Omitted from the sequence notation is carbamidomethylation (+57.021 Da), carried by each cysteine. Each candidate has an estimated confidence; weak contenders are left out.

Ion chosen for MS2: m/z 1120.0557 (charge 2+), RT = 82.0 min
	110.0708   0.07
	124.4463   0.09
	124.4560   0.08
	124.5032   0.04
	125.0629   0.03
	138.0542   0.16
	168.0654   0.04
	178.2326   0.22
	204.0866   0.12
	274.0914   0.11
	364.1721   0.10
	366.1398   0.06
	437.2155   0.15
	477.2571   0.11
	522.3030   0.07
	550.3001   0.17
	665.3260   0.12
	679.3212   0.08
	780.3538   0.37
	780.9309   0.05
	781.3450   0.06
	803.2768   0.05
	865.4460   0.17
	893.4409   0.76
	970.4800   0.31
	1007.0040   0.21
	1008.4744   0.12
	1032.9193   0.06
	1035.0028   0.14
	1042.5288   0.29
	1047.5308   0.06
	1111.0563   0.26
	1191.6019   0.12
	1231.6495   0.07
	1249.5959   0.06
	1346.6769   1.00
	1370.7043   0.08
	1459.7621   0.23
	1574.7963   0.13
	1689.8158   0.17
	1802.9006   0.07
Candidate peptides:
* AVEHLDDLPGALSELSDLHAH - 0.99
PTMs: none; Chemical formula: C97H151N27O34; Calculated mass: 2238.0917 Da; Share of listed intensity explained: 79%; Backbone bonds with an ion: 14 of 20; Protein: Hemoglobin subunit alpha (HBA, P01966); Cleavage: one end was not made by the enzyme
Fragment annotation: y13 = 1346.6769, b8 = 893.4409, b7 = 780.3538, y18^2+ = 970.4800, b20^2+ = 1042.5288, p-H2O^2+ = 1111.0563, y14 = 1459.7621, b19^2+ = 1007.0040, y16 = 1689.8158, a8 = 865.4460, b5 = 550.3001, b4 = 437.2155, y19^2+ = 1035.0028, y15 = 1574.7963, b6 = 665.3260, y9 = 1008.4744, y4 = 477.2571, y3 = 364.1721, y6 = 679.3212, a5 = 522.3030, y17 = 1802.9006, imm(H) = 110.0708, b12 = 1231.6495, b10 = 1047.5308

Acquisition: Species sampled: Mus musculus. The sample: strain: MIN6; material: small extracellular vesicles from beta cells; treatment: pro-inflammatory cytokines. Proteolysis: trypsin. The spectra come from Orbitrap Fusion Lumos, and fragmentation was by HCD.